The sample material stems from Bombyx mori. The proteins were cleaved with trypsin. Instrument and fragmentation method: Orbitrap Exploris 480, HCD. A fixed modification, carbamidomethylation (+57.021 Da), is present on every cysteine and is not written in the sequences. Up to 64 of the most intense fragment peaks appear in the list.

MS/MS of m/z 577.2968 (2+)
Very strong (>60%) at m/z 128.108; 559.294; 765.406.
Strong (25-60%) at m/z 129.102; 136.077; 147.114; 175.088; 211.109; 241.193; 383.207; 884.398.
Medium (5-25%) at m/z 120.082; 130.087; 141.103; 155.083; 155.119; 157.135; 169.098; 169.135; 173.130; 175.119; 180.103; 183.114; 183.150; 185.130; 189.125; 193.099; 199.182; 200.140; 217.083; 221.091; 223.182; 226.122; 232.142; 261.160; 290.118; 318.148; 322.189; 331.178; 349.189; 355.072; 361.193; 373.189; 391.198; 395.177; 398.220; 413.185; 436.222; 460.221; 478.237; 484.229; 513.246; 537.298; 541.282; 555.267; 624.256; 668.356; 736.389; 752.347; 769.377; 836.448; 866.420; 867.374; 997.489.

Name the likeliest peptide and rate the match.
YGPAPLAHDGR (99%)

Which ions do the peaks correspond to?
y7+ at 765.41; imm(Y) at 136.08; y7++ at 383.21; a2+ at 193.10; y2+ at 232.14; y5+ at 555.27; y1+ at 175.12; b3+ at 318.15; y8+ at 836.45; LAH internal at 322.19; GPA internal at 226.12; y6+ at 668.36; b2+ at 221.09; y4+ at 484.23

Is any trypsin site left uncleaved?
There are none.

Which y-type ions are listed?
y1, y2, y4, y5, y6, y7 and y8.